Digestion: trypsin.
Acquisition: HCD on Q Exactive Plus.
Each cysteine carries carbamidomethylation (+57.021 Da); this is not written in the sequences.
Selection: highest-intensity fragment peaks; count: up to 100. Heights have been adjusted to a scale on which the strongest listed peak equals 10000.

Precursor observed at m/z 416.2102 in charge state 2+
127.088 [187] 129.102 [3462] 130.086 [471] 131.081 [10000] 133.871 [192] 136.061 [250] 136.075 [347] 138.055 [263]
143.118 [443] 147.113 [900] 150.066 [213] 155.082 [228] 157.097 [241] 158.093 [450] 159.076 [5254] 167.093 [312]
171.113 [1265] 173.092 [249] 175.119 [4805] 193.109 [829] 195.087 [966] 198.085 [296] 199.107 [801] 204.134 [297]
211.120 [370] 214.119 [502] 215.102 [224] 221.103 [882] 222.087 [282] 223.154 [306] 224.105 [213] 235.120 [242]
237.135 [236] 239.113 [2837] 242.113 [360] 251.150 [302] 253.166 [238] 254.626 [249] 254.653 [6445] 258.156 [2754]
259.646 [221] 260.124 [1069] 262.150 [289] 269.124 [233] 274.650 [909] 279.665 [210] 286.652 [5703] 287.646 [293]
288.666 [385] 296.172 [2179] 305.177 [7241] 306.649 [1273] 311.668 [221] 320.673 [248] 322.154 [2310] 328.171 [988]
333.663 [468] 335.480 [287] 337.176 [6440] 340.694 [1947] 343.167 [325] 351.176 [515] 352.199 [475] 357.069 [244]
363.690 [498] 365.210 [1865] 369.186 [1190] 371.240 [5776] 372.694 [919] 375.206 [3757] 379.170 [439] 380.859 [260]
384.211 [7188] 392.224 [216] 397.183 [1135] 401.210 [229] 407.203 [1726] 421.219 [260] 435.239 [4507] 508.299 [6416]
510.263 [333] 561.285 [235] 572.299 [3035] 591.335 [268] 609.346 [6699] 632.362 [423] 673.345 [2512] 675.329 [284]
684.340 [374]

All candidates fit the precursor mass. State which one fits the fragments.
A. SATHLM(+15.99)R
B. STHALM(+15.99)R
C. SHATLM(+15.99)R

The answer is SATHLM(+15.99)R, option A. Counting the matched b and y ions gives 12 for A, 6 for B and 6 for C.

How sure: firm, 99%
Assigned peaks:
ion	m/z
a2	131.081
y1-17	158.093
b2	159.076
y1	175.119
b3-18	242.113
y4-64^2+	254.653
y2-64	258.156
b3	260.124
y4^2+	286.652
y5-64^2+	305.177
y2	322.154
y5-18^2+	328.171
y5^2+	337.176
y6-64^2+	340.694
internal-THL	352.199
y6-18^2+	363.690
a4	369.186
y3-64	371.240
y6^2+	372.694
b4-18	379.170
parent-64^2+	384.211
b4	397.183
parent-18^2+	407.203
y3	435.239
y4-64	508.299
b5	510.263
y4	572.299
y5-64	609.346
y5	673.345